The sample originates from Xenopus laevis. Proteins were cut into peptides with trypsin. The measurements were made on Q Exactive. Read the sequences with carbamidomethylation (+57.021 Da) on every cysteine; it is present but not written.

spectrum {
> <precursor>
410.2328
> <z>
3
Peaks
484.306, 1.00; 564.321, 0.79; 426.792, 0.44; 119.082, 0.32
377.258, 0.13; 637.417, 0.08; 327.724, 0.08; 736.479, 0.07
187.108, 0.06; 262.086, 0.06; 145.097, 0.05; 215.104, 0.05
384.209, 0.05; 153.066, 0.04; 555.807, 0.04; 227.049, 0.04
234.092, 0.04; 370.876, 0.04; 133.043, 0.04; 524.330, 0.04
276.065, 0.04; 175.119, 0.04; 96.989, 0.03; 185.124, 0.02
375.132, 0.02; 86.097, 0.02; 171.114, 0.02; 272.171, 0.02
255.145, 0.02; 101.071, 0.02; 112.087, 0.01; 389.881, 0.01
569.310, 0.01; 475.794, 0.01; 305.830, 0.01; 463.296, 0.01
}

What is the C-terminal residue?
Arginine, R.

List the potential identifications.
1) TCDVVIRIPR | confident, 99%

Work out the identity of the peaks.
175.119 = y1, 272.171 = y2, 327.724 = y5²⁺, 377.258 = y6²⁺, 426.792 = y7²⁺, 484.306 = y8²⁺, 564.321 = y9²⁺, 262.086 = b2, 255.145 = y2-NH3, 524.330 = y4-NH3, 637.417 = y5-NH3, 736.479 = y6-NH3, 475.794 = y8-NH3²⁺, 555.807 = y9-NH3²⁺, 234.092 = a2, 187.108 = int DV-CO, 215.104 = int DV, 276.065 = int CD, 375.132 = int CDV, 86.097 = imm. L/I, 112.087 = imm. R-NH3, 133.043 = imm. C(cam)

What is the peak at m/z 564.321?
The ion y9²⁺ accounts for m/z 564.321: the last 9 residues (CDVVIRIPR), charge 2+.

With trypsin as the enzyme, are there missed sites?
The peptide has 1, after R7.

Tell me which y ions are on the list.
y1, y2, y5, y6, y7, y8 and y9.

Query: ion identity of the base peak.
Ion: y8²⁺. m/z: 484.306. Corresponds to the last 8 residues (DVVIRIPR), charge 2+.